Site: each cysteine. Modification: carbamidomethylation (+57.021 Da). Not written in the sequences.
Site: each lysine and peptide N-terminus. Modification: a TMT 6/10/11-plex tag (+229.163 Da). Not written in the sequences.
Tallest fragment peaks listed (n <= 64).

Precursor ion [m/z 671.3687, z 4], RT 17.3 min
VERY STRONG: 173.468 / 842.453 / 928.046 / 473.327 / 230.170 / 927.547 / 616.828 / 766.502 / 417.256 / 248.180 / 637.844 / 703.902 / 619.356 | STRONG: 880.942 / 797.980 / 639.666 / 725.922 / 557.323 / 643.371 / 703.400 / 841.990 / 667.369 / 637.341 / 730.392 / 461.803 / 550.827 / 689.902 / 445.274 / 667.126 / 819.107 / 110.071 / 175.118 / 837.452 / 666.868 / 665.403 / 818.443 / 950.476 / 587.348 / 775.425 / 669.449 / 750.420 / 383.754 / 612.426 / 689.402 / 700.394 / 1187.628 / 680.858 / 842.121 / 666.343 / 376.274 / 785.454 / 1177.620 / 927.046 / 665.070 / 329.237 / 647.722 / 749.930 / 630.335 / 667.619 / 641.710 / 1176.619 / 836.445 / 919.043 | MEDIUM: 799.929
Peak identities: {"y2": 473.327, "intact tag": 230.170, "b7^2+": 616.828, "y5": 766.502, "b11^2+": 880.942, "b12^3+": 639.666, "y10^2+": 725.922, "b9^2+": 730.392, "y6^2+": 461.803, "p-H2O^4+": 666.868, "b12-NH3^2+": 950.476, "y16^3+": 775.425, "y4": 669.449, "y5^2+": 383.754, "b8^2+": 680.858, "y1": 376.274, "y12^3+": 641.710}
Proposed sequence: ESNAEKDQVWDRPPVPK
Match probability: 90%
PTMs: only the fixed ones
Elemental formula: C111[13C]12H195N28[15N]3O35
Precursor error: -10.7 ppm
Intensity explained: 29%
Source protein: DNA polymerase (CTHT_0028750, G0S7T5)
Protein's organism: Chaetomium thermophilum
Order not fixed by the main ion series: S2-E5, K6-D7, W10-D11, P14-V15

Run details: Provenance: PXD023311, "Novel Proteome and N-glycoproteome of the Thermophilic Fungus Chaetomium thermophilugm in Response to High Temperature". Taxon: Thermochaetoides thermophila. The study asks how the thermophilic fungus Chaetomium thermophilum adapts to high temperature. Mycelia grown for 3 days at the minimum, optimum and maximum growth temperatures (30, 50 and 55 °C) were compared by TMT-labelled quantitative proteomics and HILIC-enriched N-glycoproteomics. Recorded for this sample: strain: CGMCC 3.17990; material: mycelium; medium: CCM medium; time: 3 days growth; temperature: 30, 50 and 55 °C mixed in one TMT set; fraction: 17. Protease: trypsin. Instrument: Q Exactive Plus, HCD.